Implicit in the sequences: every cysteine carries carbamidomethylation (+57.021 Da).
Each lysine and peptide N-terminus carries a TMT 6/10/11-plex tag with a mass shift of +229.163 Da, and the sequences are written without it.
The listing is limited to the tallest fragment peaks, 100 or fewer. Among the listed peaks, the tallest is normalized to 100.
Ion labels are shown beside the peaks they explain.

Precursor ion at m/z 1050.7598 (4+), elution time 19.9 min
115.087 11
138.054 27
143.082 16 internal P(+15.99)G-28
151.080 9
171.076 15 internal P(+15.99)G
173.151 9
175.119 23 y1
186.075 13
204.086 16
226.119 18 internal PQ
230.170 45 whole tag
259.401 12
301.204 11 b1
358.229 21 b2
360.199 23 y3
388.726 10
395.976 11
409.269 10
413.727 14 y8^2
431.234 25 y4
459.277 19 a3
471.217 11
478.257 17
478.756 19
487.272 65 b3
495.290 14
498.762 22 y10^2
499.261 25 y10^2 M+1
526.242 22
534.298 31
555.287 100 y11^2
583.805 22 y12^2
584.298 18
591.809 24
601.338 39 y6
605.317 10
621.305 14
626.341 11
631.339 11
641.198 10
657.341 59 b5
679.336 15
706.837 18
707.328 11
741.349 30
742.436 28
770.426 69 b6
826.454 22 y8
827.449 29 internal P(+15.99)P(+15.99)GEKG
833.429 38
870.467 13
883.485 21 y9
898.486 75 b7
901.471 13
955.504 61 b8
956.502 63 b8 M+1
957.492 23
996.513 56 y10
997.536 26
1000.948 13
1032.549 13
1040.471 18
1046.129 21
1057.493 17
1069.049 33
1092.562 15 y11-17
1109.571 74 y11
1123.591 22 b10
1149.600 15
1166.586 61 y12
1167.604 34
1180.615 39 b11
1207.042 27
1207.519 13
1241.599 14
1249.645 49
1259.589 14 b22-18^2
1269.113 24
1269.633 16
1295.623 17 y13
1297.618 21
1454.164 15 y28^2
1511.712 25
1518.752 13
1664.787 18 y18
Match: AGEP(+15.99)GLQGPAGP(+15.99)P(+15.99)GEKGEP(+15.99)GDDGPSGAEGP(+15.99)P(+15.99)GPQGLAGQR - possible; else AGEP(+15.99)GLQGPAGPP(+15.99)GEKGEP(+15.99)GDDGP(+15.99)SGAEGP(+15.99)P(+15.99)GPQGLAGQR - unlikely
Same sequence; the site is what is uncertain.
Observed mass: 4199.010 Da

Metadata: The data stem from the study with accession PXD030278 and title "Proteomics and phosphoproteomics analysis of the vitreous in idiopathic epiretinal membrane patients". Organism of origin: Homo sapiens. Conditions of this sample: material: vitreous humor. Proteins were digested with trypsin. The fragmentation method was HCD, and the measurements were made on Orbitrap Exploris 480.